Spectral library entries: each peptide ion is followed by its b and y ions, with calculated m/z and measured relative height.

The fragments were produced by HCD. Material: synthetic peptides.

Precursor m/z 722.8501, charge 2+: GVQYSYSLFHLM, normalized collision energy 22
- 150.058 | 3 y1;
- 157.097 | 25 b2;
- 263.142 | 10 y2;
- 285.156 | 86 b3;
- 400.201 | 25 y3;
- 448.219 | 25 b4;
- 535.251 | 20 b5;
- 547.270 | 22 y4;
- 591.783 | 6 b10++;
- 644.805 | 68 y10++;
- 648.325 | 5 b11++;
- 660.354 | 25 y5;
- 698.314 | 10 b6;
- 747.386 | 52 y6;
- 785.346 | 6 b7;
- 910.449 | 53 y7;
- 997.481 | 83 y8;
- 1045.499 | 5 b9;
- 1160.544 | 100 y9;
- 1182.558 | 10 b10;
- 1288.603 | 14 y10

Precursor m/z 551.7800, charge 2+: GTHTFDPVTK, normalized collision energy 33
- 147.113 | 40 y1;
- 159.076 | 2 b2;
- 248.160 | 77 y2;
- 296.135 | 26 b3;
- 330.143 | 2 b6++;
- 347.229 | 5 y3;
- 378.669 | 7 b7++;
- 397.183 | 15 b4;
- 444.282 | 100 y4;
- 472.745 | 22 y8++;
- 544.251 | 5 b5;
- 559.309 | 8 y5;
- 659.278 | 47 b6;
- 706.377 | 18 y6;
- 756.331 | 9 b7;
- 807.425 | 39 y7;
- 855.400 | 8 b8;
- 944.484 | 4 y8;
- 956.447 | 3 b9

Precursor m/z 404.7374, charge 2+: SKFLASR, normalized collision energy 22
- 175.119 | 3 y1;
- 216.134 | 32 b2;
- 262.151 | 2 y2;
- 297.174 | 1 y5++;
- 333.188 | 10 y3;
- 361.221 | 7 y6++;
- 363.203 | 9 b3;
- 446.272 | 29 y4;
- 476.287 | 3 b4;
- 547.324 | 3 b5;
- 593.341 | 100 y5

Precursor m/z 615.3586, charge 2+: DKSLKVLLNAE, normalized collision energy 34
- 148.060 | 72 y1;
- 219.098 | 100 y2;
- 244.129 | 50 b2;
- 331.161 | 20 b3;
- 333.140 | 26 y3;
- 336.208 | 1 b6++;
- 392.750 | 5 b7++;
- 444.245 | 27 b4;
- 446.225 | 9 y4;
- 449.292 | 8 b8++;
- 450.282 | 1 y8++;
- 506.314 | 13 b9++;
- 541.832 | 12 b10++;
- 557.845 | 6 y10++;
- 559.309 | 6 y5;
- 572.340 | 17 b5;
- 658.377 | 2 y6;
- 671.409 | 22 b6;
- 784.493 | 26 b7;
- 786.472 | 11 y7;
- 897.577 | 30 b8;
- 899.556 | 8 y8;
- 986.588 | 21 y9;
- 1011.620 | 16 b9;
- 1082.657 | 6 b10

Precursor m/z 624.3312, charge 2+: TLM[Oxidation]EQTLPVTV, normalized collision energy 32
- 118.086 | 21 y1;
- 215.139 | 46 b2;
- 219.134 | 100 y2;
- 415.255 | 35 y4;
- 619.276 | 20 b5;
- 720.323 | 26 b6;
- 833.407 | 23 b7

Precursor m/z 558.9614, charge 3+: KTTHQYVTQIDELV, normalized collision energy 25
- 118.086 | 22 y1;
- 231.170 | 11 y2;
- 331.198 | 1 b3;
- 360.213 | 1 y3;
- 380.193 | 1 b6++;
- 429.727 | 1 b7++;
- 468.257 | 2 b4;
- 475.240 | 1 y4;
- 480.251 | 2 b8++;
- 544.280 | 22 b9++;
- 596.315 | 1 b5;
- 600.822 | 18 b10++;
- 658.336 | 41 b11++;
- 722.857 | 100 b12++;
- 723.367 | 66 y12++;
- 759.378 | 1 b6;
- 779.399 | 20 b13++;
- 858.447 | 5 b7;
- 959.495 | 2 b8;
- 1087.553 | 2 b9;
- 1200.637 | 1 b10;
- 1315.664 | 1 b11;
- 1444.707 | 1 b12;
- 1445.727 | 1 y12

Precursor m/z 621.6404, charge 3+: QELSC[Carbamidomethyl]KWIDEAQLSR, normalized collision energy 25
- 175.119 | 8 y1;
- 252.150 | 2 y4++;
- 258.108 | 18 b2;
- 262.151 | 15 y2;
- 287.669 | 3 y5++;
- 371.193 | 7 b3;
- 375.235 | 26 y3;
- 409.704 | 2 y7++;
- 466.246 | 3 y8++;
- 466.718 | 2 b7++;
- 503.294 | 38 y4;
- 523.260 | 2 b8++;
- 559.285 | 3 y9++;
- 574.331 | 41 y5;
- 623.333 | 12 y10++;
- 645.295 | 2 b10++;
- 680.814 | 2 b11++;
- 703.373 | 39 y6;
- 746.350 | 4 b6;
- 746.864 | 49 y12++;
- 801.385 | 2 b13++;
- 803.406 | 60 y13++;
- 818.400 | 100 y7;
- 867.928 | 11 y14++;
- 931.484 | 31 y8;
- 1117.564 | 14 y9;
- 1245.659 | 2 y10

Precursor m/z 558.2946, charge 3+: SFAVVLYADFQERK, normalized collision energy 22
- 147.113 | 1 y1;
- 235.108 | 22 b2;
- 303.214 | 1 y2;
- 306.145 | 13 b3;
- 354.195 | 1 y5++;
- 405.213 | 4 b4;
- 411.709 | 1 y6++;
- 432.257 | 1 y3;
- 447.227 | 1 y7++;
- 504.282 | 1 b5;
- 528.759 | 6 y8++;
- 560.315 | 1 y4;
- 585.301 | 12 y9++;
- 617.366 | 1 b6;
- 634.835 | 34 y10++;
- 684.370 | 28 y11++;
- 707.383 | 1 y5;
- 719.888 | 100 y12++;
- 780.429 | 1 b7;
- 793.422 | 2 y13++;
- 822.410 | 1 y6;
- 893.448 | 1 y7;
- 1056.511 | 1 y8;
- 1169.595 | 1 y9;
- 1268.663 | 1 y10

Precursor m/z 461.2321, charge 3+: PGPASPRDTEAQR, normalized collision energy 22
- 155.081 | 21 b2;
- 323.171 | 3 b4;
- 389.696 | 2 b8++;
- 410.203 | 60 b5;
- 486.746 | 7 y8++;
- 504.741 | 2 b10++;
- 530.263 | 11 y9++;
- 565.781 | 11 y10++;
- 604.289 | 2 b12++;
- 614.307 | 86 y11++;
- 642.818 | 100 y12++

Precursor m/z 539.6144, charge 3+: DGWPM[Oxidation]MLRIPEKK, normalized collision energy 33
- 147.113 | 11 y1;
- 173.056 | 3 b2;
- 275.208 | 13 y2;
- 359.135 | 7 b3;
- 501.303 | 6 y4;
- 507.810 | 1 y8++;
- 581.328 | 6 y9++;
- 614.387 | 1 y5;
- 629.854 | 100 y10++;
- 722.894 | 3 y11++;
- 751.405 | 1 y12++;
- 770.488 | 1 y6;
- 883.572 | 1 y7;
- 1014.613 | 4 y8;
- 1161.648 | 1 y9

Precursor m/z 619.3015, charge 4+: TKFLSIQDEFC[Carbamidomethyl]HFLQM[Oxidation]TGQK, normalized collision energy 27
- 147.113 | 14 y1;
- 230.150 | 11 b2;
- 275.171 | 4 y2;
- 332.193 | 4 y3;
- 377.218 | 4 b3;
- 409.742 | 6 b7++;
- 433.241 | 6 y4;
- 490.302 | 17 b4;
- 553.277 | 10 y9++;
- 577.334 | 42 b5;
- 580.276 | 9 y5;
- 595.596 | 14 y14+++;
- 605.311 | 12 b10++;
- 633.291 | 14 y15+++;
- 633.292 | 14 y10++;
- 662.301 | 5 y16+++;
- 690.419 | 21 b6;
- 706.826 | 32 y11++;
- 708.334 | 12 y6;
- 771.347 | 20 y12++;
- 821.419 | 6 y7;
- 827.390 | 3 b13++;
- 828.861 | 100 y13++;
- 892.890 | 43 y14++;
- 933.504 | 5 b8;
- 949.432 | 4 y15++;
- 968.487 | 5 y8;
- 992.948 | 8 y16++

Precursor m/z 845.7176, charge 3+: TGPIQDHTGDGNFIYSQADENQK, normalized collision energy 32
- 147.113 | 8 y1;
- 159.076 | 8 b2;
- 256.129 | 11 b3;
- 275.171 | 11 y2;
- 369.213 | 9 b4;
- 389.214 | 37 y3;
- 416.693 | 2 y7++;
- 460.209 | 1 y8++;
- 497.272 | 4 b5;
- 511.731 | 5 b10++;
- 540.241 | 6 b11++;
- 541.741 | 2 y9++;
- 597.263 | 80 b12++;
- 612.299 | 4 b6;
- 633.284 | 40 y5;
- 670.797 | 56 b13++;
- 704.321 | 60 y6;
- 727.339 | 4 b14++;
- 749.358 | 10 b7;
- 832.380 | 24 y7;
- 843.374 | 2 y15++;
- 850.405 | 7 b8;
- 907.427 | 4 b9;
- 919.412 | 79 y8;
- 1022.454 | 11 b10;
- 1079.475 | 8 b11;
- 1082.475 | 100 y9;
- 1193.518 | 46 b12;
- 1195.559 | 23 y10;
- 1340.587 | 30 b13;
- 1342.627 | 7 y11;
- 1453.671 | 10 b14;
- 1685.740 | 2 y15

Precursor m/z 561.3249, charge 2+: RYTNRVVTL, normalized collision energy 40
- 132.102 | 25 y1;
- 233.150 | 68 y2;
- 268.135 | 1 b4++;
- 320.172 | 29 b2;
- 346.185 | 100 b5++;
- 395.720 | 23 b6++;
- 421.219 | 34 b3;
- 445.254 | 29 b7++;
- 483.274 | 13 y8++;
- 495.778 | 28 b8++;
- 535.262 | 42 b4;
- 587.388 | 7 y5;
- 701.430 | 13 y6;
- 790.432 | 6 b6;
- 802.478 | 49 y7;
- 965.541 | 57 y8